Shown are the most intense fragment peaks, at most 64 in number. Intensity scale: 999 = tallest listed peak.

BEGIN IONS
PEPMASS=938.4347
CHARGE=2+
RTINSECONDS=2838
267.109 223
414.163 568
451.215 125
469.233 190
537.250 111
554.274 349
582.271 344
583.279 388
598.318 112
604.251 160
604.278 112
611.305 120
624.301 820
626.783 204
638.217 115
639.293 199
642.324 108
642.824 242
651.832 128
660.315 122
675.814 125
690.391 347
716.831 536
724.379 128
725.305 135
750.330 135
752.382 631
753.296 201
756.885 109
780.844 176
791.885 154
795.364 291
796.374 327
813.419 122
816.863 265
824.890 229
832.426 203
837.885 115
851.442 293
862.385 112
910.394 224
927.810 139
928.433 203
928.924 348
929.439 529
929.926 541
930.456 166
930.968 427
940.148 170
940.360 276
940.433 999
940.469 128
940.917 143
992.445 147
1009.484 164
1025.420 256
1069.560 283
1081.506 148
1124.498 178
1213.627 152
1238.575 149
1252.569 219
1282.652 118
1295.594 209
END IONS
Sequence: AMIEHGLVDDGNPIEEH
Assignment confidence: 99%
Calculated mass: 1874.8469 Da
Explained intensity: 44%
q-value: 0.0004
Observed mass: 1874.855 Da
Specificity: one end was not made by the enzyme
Stretches of unproven order: A1-I3, E4-H5, G11-N12, P13-I14, E16-H17
Peak annotations: 267.109 y2-H2O, 414.163 y3, 469.233 int(PIEE), 554.274 a5, 582.271 b5, 624.301 y5, 626.783 b12 2+, 639.293 b6, 724.379 a7, 752.382 b7, 780.844 y14 2+, 795.364 y7, 796.374 b15 2+, 851.442 b8, 910.394 y8, 929.439 p-H2O 2+, 929.926 p-NH3 2+, 1025.420 y9, 1081.506 b10, 1124.498 y10, 1252.569 b12

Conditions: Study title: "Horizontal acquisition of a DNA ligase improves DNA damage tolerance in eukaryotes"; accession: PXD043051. Sample organism: Adineta vaga. Sample details: material: whole animal soluble protein extract. The protein sample was treated with trypsin for digestion. Which instrument? timsTOF Pro.